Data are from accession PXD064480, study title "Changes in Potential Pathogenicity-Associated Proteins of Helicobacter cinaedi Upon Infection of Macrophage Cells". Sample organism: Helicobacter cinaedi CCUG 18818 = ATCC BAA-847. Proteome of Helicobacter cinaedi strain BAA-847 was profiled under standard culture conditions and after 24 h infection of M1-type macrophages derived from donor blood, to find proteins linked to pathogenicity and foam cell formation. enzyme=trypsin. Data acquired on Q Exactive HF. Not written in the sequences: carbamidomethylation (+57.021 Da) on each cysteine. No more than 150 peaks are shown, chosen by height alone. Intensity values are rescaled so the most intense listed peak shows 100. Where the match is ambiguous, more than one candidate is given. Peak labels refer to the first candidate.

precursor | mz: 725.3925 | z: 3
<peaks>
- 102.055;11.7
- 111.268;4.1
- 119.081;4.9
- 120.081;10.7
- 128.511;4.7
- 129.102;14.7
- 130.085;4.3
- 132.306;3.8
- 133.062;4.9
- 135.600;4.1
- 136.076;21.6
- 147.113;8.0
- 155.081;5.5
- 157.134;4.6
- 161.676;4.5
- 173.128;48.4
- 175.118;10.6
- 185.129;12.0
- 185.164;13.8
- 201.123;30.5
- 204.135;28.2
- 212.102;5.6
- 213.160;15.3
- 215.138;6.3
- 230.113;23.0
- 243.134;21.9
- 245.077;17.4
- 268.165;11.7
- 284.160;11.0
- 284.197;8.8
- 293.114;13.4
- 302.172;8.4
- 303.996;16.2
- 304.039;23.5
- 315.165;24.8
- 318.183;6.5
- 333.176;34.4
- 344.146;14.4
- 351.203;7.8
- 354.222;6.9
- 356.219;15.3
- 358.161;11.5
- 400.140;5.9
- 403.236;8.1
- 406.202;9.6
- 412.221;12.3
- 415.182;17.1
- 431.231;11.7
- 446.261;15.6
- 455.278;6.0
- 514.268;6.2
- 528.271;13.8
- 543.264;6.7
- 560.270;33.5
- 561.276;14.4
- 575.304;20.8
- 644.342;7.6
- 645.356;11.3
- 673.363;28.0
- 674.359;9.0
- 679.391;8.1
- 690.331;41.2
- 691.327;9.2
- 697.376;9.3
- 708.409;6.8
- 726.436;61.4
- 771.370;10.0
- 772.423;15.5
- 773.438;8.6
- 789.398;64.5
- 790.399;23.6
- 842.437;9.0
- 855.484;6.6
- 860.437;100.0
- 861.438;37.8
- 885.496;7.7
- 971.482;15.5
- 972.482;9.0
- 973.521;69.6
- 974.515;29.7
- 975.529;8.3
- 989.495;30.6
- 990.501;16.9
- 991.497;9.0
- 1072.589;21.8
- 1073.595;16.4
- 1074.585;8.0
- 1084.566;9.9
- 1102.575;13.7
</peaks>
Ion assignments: imm(E) = 102.055, y1-H2O = 129.102, y1-NH3 = 130.085, imm(Y) = 136.076, y1 = 147.113, int PG = 155.081, int IA-CO = 157.134, a2 = 173.128, int IA = 185.129, int IV-CO = 185.164, b2 = 201.123, y2 = 204.135, int TQ-H2O = 212.102, int IV = 213.160, int LT = 215.138, int TQ = 230.113, int EI = 243.134, int DE = 245.077, int PGL = 268.165, b3-H2O = 284.160, int VIA = 284.197, int YE = 293.114, b3 = 302.172, y3-H2O = 315.165, y3 = 333.176, int VDE = 344.146, int DEI = 358.161, b4-H2O = 412.221, int AVDE = 415.182, int PGLY = 431.231, y4 = 446.261, int PGLYE = 560.270, int PGLYE 13C = 561.276, y5 = 575.304, y6 = 690.331, y7 = 789.398, y7 13C = 790.399, b8-H2O = 842.437, b9-H2O = 971.482, b9-H2O 13C = 972.482, y9 = 973.521, b9 = 989.495, b9 13C = 990.501, b9 13C2 = 991.497, y10 = 1072.589, y10 13C = 1073.595, a10 = 1074.585, b10-H2O = 1084.566, b10 = 1102.575
Best match: SLTQPGLYEIVIAVDEIEGK [confident, 99%]
Mods: none
Chemical formula: C98H160N22O33
Calculated mass: 2173.1518 Da
Precursor mass error: +1.8 ppm
Intensity explained: 62%
Bond coverage: 12 of 19
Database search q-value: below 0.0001
Precursor neutral mass: 2173.156 Da